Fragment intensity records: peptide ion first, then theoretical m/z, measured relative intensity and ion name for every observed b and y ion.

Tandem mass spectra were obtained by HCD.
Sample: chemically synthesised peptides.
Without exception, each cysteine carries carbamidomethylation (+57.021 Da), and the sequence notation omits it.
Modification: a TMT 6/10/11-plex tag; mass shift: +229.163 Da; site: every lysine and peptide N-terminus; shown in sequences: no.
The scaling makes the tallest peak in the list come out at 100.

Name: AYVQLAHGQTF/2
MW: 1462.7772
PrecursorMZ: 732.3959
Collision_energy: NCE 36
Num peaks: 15
166.086 7 y1
267.134 7 y2
301.207 14 b1
464.271 26 b2
506.793 17 b7++
535.303 15 b8++
563.339 35 b3
589.273 10 y5
599.333 9 b9++
649.856 6 b10++
691.398 100 b4
804.482 73 b5
875.519 93 b6
1012.578 3 b7
1069.599 2 b8

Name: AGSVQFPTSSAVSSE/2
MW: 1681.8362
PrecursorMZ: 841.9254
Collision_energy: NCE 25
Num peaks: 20
148.060 9 y1
235.092 14 y2
301.207 1 b1
322.124 20 y3
421.193 8 y4
445.261 2 b3
492.230 3 y5
579.262 2 y6
666.294 2 y7
672.388 38 b5
819.456 100 b6
864.395 21 y9
1011.463 5 y10
1017.557 9 b8
1104.589 6 b9
1139.521 1 y11
1191.621 6 b10
1262.658 13 b11
1361.726 12 b12
1448.758 2 b13

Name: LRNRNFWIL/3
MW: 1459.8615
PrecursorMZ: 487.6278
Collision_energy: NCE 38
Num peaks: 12
132.102 64 y1
245.186 17 y2
250.181 10 b2++
343.254 9 b1
385.253 12 b4++
442.275 32 b5++
499.355 7 b2
515.809 77 b6++
578.334 32 y4
608.849 100 b7++
665.391 10 b8++
962.521 6 y7

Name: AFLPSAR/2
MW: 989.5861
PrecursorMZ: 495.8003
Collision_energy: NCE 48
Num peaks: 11
175.119 64 y1
246.156 6 y2
301.207 64 b1
333.188 2 y3
430.241 25 y4
448.276 100 b2
543.325 6 y5
561.360 56 b3
658.413 3 b4
690.393 7 y6
745.445 4 b5

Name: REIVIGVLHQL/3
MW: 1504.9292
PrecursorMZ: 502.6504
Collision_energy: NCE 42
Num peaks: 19
132.102 10 y1
193.639 4 b1++
258.161 14 b2++
260.160 4 y2
314.703 8 b3++
364.237 12 b4++
386.271 4 b1
397.219 5 y3
420.779 12 b5++
449.290 100 b6++
498.824 71 b7++
515.314 3 b2
555.366 22 b8++
628.398 3 b3
727.466 6 b4
840.550 3 b5
897.572 32 b6
996.640 21 b7
1109.724 5 b8

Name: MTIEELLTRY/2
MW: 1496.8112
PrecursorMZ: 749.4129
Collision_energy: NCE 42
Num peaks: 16
182.081 5 y1
361.211 22 b1
439.230 5 y3
462.258 19 b2
552.314 10 y4
575.342 20 b3
658.876 6 b9++
665.398 20 y5
704.385 47 b4
794.441 19 y6
833.428 100 b5
923.483 10 y7
946.512 43 b6
1036.567 7 y8
1059.596 12 b7
1137.615 17 y9

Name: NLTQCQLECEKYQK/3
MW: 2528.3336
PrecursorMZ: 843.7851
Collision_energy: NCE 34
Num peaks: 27
344.213 100 b1
376.276 75 y1
457.297 68 b2
504.334 44 y2
512.831 63 y4++
558.345 54 b3
577.353 19 y5++
657.368 71 y6++
667.398 53 y3
686.403 47 b4
721.889 29 y7++
778.431 32 y8++
842.461 13 y9++
846.434 21 b5
922.476 32 y10++
931.979 25 b11++
974.493 29 b6
986.505 25 y11++
1013.511 15 b12++
1024.656 13 y4
1037.029 40 y12++
1077.540 13 b13++
1087.577 16 b7
1093.571 24 y13++
1153.698 9 y5
1216.619 15 b8
1442.771 7 y7

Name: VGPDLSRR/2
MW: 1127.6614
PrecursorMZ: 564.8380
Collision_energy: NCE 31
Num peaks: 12
175.119 100 y1
329.239 14 b1
331.220 1 y2
386.260 6 b2
477.782 12 b7++
531.336 28 y4
598.340 49 b4
711.424 5 b5
743.416 4 y6
798.456 5 b6
800.437 12 y7
954.557 60 b7